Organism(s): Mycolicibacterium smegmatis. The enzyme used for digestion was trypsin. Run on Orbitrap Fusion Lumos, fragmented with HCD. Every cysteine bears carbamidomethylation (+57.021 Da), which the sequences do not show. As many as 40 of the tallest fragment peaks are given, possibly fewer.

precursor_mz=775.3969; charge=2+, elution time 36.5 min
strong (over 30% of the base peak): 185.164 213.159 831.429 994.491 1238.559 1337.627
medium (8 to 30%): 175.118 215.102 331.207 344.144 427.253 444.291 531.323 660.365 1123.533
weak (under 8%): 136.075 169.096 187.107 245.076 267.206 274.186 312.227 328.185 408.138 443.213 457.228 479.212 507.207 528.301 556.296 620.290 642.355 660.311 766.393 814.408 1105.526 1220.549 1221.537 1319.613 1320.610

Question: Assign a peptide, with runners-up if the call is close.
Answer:
#1 VIVDEYGNESIGVR - 99%

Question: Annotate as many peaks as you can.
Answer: 136.08 (Y immonium), 175.12 (y1), 185.16 (a2), 187.11 (int. VD-CO), 213.16 (b2), 215.10 (int. VD), 245.08 (int. DE), 274.19 (y2), 312.23 (b3), 328.19 (int. IVD), 331.21 (y3), 344.14 (int. VDE), 408.14 (int. DEY), 427.25 (b4), 444.29 (y4), 457.23 (int. IVDE), 507.21 (int. VDEY), 528.30 (a5), 531.32 (y5), 556.30 (b5), 642.36 (y6-H2O), 660.31 (y12-H2O 2+), 660.37 (y6), 766.39 (p-H2O 2+), 814.41 (y8-NH3), 831.43 (y8), 994.49 (y9), 1105.53 (y10-H2O), 1123.53 (y10), 1220.55 (y11-H2O), 1221.54 (y11-NH3), 1238.56 (y11), 1319.61 (y12-H2O), 1320.61 (y12-NH3), 1337.63 (y12)

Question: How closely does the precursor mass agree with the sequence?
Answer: Using the theoretical m/z of 775.3965, one obtains an error of +0.6 ppm.